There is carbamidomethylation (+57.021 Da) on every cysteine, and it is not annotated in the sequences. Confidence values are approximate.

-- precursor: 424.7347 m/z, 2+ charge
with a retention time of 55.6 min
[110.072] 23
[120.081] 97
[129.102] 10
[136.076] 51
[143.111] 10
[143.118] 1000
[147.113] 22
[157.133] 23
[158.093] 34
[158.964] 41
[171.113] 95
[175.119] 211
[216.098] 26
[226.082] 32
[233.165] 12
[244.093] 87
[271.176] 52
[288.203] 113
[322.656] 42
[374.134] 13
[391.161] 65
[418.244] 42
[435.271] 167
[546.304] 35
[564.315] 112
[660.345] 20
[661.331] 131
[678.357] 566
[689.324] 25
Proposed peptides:
#1 GINEFLR | confident
PTMs: none; Chemical formula: C38H61N11O11; Precursor mass error: -0.4 ppm; Share of listed intensity explained: 91%; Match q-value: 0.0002; Protein match: Protein disulfide-isomerase A6 (PDIA6, Q15084); Species: Homo sapiens; Precursor neutral mass: 847.455 Da; Order not fixed by the main ion series: G1-I2
Assigned peaks:
120.081: imm F
143.118: a2
158.093: y1-NH3
171.113: b2
175.119: y1
216.098: int NE-CO
226.082: int NE-H2O
244.093: int NE
271.176: y2-NH3
288.203: y2
391.161: int NEF
418.244: y3-NH3
435.271: y3
546.304: y4-H2O
564.315: y4
660.345: y5-H2O
661.331: y5-NH3
678.357: y5

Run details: The specimen is from Homo sapiens. Label-free quantitative proteomics of microvessels isolated from human brain samples to measure drug-metabolizing enzymes, transporters and other proteins for use in physiologically based pharmacokinetic models. The samples are individual donor brains. Conditions of this sample: material: brain microvessels; extract: tryptic peptides (FASP). Enzyme: trypsin. The fragmentation method was HCD, and the measurements were made on Q Exactive HF.